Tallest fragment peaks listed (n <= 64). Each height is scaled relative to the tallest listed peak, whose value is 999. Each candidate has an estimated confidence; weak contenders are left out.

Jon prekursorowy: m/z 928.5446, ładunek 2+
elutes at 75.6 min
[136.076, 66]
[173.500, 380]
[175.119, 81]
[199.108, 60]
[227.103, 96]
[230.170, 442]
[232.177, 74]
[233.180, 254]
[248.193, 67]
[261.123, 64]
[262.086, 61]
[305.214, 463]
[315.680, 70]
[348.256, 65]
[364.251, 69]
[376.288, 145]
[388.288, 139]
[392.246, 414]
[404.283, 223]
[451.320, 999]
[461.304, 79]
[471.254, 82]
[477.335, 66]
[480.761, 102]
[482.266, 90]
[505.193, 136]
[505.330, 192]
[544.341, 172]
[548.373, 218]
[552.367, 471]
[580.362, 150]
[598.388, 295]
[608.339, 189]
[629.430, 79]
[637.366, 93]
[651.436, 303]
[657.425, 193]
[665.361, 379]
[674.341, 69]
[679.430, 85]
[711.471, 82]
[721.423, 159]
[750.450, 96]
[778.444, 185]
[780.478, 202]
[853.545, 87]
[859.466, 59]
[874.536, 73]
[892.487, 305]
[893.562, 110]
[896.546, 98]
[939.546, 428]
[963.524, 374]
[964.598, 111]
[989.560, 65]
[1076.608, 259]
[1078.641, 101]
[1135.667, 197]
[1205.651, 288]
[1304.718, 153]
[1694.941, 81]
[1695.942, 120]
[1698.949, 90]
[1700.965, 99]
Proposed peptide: [TMTpro]-SLC[Carbamidomethyl]LNALEVTK[TMTpro]
ID confidence: almost certain, 99%
Close rivals: none
Modifications: a TMTpro tag on the N-terminus, carbamidomethylation on C3 and a TMTpro tag on K11
Chemical formula: C69[13C]14H144N16[15N]4O24S
Calculated mass: 1855.0734 Da
Cleavages seen: 10 of 10
Source protein: Anaphase-promoting complex subunit 1 (Anapc1, A6HQ36)
Taxon: Rattus norvegicus
Measured neutral mass: 1855.075 Da
Stretches of unproven order: none
Labelled peaks: y1+ = 451.320, y2+ = 552.367, cleaved tag = 305.214, b1+ = 392.246, b3+ = 665.361, b6+ = 963.524, b5+ = 892.487, y3+ = 651.436, b8+ = 1205.651, b7+ = 1076.608, y4+ = 780.478, b2+ = 505.330, b4+ = 778.444, b9+ = 1304.718, y6+ = 964.598, y5+ = 893.562, y7+ = 1078.641, a4+ = 750.450, a3+ = 637.366, a1+ = 364.251, a2+ = 477.335

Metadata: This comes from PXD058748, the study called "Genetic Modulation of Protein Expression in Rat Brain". Material from Rattus norvegicus was analysed. Recorded for this sample: material: whole brain. Proteolysis: trypsin. Acquired on Orbitrap Fusion with HCD.